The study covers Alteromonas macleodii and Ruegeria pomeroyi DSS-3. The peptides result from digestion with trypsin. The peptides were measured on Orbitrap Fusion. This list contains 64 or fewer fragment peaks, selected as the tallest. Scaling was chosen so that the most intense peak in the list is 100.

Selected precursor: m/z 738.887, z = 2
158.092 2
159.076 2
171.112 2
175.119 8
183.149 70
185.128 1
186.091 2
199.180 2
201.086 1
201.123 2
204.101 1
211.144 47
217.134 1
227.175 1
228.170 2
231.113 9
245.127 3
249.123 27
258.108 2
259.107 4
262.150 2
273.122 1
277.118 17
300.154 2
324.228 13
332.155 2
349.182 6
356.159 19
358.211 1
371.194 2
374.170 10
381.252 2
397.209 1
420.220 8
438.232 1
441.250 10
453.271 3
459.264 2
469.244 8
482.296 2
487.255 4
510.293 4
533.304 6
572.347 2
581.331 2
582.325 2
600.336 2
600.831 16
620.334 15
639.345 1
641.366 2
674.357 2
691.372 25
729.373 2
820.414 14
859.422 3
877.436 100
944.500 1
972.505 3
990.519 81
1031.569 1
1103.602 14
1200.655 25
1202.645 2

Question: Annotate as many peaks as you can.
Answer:
  158.092 y1-17
  159.076 int. AS
  171.112 int. LG
  175.119 y1
  183.149 int. PI-28
  185.128 int. LA
  199.180 int. IL-28
  201.086 int. EA
  201.123 int. SL
  211.144 int. PI
  227.175 int. IL
  245.127 y2-17
  249.123 a2
  258.108 int. GEA
  259.107 b2-18
  262.150 y2
  277.118 b2
  300.154 int. LGE
  324.228 int. PIL
  332.155 y3-17
  349.182 y3
  356.159 b3-18
  358.211 int. FPI
  371.194 int. LGEA
  374.170 b3
  381.252 int. PILG
  420.220 y4
  469.244 b4-18
  487.255 b4
  510.293 int. PILGE
  533.304 y5
  572.347 a5
  581.331 int. PILGEA
  582.325 b5-18
  600.336 b5
  600.831 y12(2+)
  620.334 y6
  639.345 b6-18
  691.372 y7
  820.414 y8
  859.422 y9-18
  877.436 y9
  972.505 y10-18
  990.519 y10
  1103.602 y11
  1200.655 y12

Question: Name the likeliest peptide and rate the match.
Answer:
  EFPILGEASLASSR - 0.99

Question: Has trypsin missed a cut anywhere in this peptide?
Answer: No missed sites.

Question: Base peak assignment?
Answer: You are looking at y9 at m/z 877.436, which corresponds to the last 9 residues (GEASLASSR), charge 1+.

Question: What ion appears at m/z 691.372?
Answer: Identity of m/z 691.372: y7 - the last 7 residues (ASLASSR), charge 1+.